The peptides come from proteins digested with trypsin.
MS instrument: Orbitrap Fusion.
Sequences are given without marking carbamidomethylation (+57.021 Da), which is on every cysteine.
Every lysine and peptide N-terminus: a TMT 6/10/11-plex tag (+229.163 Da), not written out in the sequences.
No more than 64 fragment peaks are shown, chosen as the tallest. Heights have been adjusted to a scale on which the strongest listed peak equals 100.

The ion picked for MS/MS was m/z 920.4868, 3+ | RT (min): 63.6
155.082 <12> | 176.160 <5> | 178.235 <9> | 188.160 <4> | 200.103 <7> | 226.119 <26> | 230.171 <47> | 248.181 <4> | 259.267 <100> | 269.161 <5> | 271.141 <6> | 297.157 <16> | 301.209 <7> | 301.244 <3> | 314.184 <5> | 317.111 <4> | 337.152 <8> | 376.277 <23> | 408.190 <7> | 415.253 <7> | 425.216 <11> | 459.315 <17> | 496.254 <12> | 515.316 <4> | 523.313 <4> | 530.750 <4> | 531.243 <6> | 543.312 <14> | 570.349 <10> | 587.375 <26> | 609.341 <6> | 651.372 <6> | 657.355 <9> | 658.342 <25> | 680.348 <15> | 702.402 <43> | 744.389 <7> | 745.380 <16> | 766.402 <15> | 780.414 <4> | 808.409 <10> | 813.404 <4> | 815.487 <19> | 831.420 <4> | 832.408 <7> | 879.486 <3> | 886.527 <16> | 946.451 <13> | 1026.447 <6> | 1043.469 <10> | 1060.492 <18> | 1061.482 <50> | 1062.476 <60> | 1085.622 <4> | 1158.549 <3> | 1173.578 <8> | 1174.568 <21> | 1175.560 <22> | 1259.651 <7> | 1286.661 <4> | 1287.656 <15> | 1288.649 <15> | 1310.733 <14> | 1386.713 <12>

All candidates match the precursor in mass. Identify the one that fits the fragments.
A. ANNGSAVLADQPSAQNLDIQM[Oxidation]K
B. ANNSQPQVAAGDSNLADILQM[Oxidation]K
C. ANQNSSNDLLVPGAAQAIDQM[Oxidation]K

C
Counting the matched b and y ions gives 7 for A, 6 for B and 14 for C.

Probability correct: 0.98
Interpreted peaks: y1 = 376.277; y2 = 523.313; y3 = 651.372; y4 = 766.402; y5 = 879.486; b1 = 301.209; b2 = 415.253; b3 = 543.312; b4 = 657.355; b5 = 744.389; b6 = 831.420; b8 = 1060.492; b9 = 1173.578; b10 = 1286.661; y2-CH4SO = 459.315; y3-CH4SO = 587.375; y4-CH4SO = 702.402; y5-CH4SO = 815.487; y6-CH4SO = 886.527; y8-CH4SO = 1085.622; y11-CH4SO = 1310.733; b6-H2O = 813.404; b8-NH3 = 1043.469; a3 = 515.316; intact tag = 230.171